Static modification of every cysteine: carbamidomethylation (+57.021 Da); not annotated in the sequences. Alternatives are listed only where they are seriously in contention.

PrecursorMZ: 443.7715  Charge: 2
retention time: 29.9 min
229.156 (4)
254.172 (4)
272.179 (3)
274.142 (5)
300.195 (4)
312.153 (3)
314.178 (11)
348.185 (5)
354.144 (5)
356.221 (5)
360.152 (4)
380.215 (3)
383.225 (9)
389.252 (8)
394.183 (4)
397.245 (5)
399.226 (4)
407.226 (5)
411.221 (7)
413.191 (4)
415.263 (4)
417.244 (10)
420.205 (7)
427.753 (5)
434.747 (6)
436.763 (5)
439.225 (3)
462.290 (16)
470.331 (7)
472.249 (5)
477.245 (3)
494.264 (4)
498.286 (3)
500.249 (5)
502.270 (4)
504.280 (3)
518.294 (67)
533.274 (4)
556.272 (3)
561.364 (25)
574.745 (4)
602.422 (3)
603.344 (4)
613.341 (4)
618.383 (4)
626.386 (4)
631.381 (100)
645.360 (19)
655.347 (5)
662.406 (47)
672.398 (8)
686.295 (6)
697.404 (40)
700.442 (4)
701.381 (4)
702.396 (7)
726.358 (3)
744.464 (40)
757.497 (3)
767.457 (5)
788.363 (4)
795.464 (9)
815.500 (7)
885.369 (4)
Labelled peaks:
* 389.252 = y3 +TIR
* 518.294 = y4 +E
* 631.381 = y5 +I
* 744.464 = y6 +L
* 815.500 = y7 +A
* 356.221 = internal-LIE
Best candidate: AALIETIR
Estimated probability: 0.99
Modified residues: none
Elemental formula: C39H71N11O12
Precursor mass error: +0.1 ppm
Neutral mass: 885.528 Da
Residues whose order the peaks leave open: T6-R8

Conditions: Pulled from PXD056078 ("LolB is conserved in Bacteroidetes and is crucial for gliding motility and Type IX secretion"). Sample from Flavobacterium johnsoniae. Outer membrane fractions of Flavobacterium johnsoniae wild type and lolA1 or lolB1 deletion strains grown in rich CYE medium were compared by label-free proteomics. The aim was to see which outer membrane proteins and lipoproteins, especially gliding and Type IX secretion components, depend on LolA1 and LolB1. Proteins were digested with trypsin. The peptides were measured on timsTOF Pro.